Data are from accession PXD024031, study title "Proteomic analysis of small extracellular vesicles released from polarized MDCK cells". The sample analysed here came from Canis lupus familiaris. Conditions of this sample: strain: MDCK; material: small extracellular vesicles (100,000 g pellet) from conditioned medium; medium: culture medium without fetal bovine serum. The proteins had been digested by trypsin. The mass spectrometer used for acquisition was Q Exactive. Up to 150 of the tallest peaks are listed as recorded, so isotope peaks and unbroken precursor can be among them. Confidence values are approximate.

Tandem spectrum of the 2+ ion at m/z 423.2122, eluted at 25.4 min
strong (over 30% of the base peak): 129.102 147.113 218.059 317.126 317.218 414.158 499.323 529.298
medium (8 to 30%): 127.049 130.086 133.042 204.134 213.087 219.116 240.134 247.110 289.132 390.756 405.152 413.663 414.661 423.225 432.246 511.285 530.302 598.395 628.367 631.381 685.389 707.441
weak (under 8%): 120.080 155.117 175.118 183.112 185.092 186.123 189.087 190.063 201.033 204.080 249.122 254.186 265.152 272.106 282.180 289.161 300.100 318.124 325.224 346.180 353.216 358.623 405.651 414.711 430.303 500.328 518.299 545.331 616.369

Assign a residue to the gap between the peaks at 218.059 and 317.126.
Measured gap 99.067 versus residue mass 99.068: a match to valine (V).

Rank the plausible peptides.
{"C[Carbamidomethyl]GVPDLGK": "very strong, 99%"}

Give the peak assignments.
y1 (147.113); y2 (204.134); y3 (317.218); y4 (432.246); y5 (529.298); y5^2 (265.152); y6 (628.367); y7 (685.389); b2 (218.059); b3 (317.126); y1-H2O (129.102); y1-NH3 (130.086); y2-H2O (186.123); y5-H2O (511.285); a1 (133.042); a2 (190.063); a3 (289.132); int. PD-CO (185.092); int. PD (213.087); y5 isotope (530.302)

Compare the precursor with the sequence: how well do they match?
The m/z should be 423.2129 in theory, so the error is -1.7 ppm.

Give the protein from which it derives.
Matrix metalloproteinase-9 (MMP9, O18733), residues 99 to 106; number of other genes with the same peptide: 2.

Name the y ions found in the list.
y1, y2, y3, y4, y5, y6 and y7.